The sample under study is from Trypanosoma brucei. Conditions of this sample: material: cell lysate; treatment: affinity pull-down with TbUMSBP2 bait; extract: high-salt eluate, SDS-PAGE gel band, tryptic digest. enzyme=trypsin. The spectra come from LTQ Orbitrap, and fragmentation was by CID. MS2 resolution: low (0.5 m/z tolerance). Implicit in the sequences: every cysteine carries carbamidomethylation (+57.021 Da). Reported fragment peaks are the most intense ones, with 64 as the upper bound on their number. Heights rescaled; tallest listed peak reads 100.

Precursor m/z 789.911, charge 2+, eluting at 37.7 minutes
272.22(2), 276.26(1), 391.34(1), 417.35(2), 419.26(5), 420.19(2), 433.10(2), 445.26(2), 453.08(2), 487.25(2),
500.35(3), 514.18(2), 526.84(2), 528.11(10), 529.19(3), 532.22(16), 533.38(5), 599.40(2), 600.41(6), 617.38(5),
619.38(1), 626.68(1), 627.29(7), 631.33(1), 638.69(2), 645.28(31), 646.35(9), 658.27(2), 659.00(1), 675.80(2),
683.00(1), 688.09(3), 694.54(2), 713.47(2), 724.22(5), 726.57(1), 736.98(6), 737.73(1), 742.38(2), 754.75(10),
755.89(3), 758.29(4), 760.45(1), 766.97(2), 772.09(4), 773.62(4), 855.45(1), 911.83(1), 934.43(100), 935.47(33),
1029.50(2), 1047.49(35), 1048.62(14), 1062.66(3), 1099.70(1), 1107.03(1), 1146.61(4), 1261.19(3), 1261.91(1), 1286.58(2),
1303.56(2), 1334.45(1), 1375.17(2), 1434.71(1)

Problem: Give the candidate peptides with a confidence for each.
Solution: GFIDVLPIDM[Oxidation]SVEK
Conf.: 99%

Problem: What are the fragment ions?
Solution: 419.26 y7 2+ | 532.22 b5 | 533.38 b5 isotope | 617.38 a6 | 627.29 b6-H2O | 645.28 b6 | 646.35 b6 isotope | 688.09 y12 2+ | 724.22 y6 | 742.38 b7 | 855.45 b8 | 934.43 y8 | 935.47 y8 isotope | 1047.49 y9 | 1048.62 y9 isotope | 1146.61 y10

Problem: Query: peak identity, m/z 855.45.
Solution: Identity of m/z 855.45: b8 - the first 8 residues (GFIDVLPI), charge 1+.

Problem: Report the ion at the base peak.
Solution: It is y8 at m/z 934.43: the last 8 residues (PIDMSVEK), charge 1+.

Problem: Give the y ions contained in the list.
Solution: y6, y7, y8, y9, y10 and y12.

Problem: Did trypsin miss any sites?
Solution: Missed cleavages: none.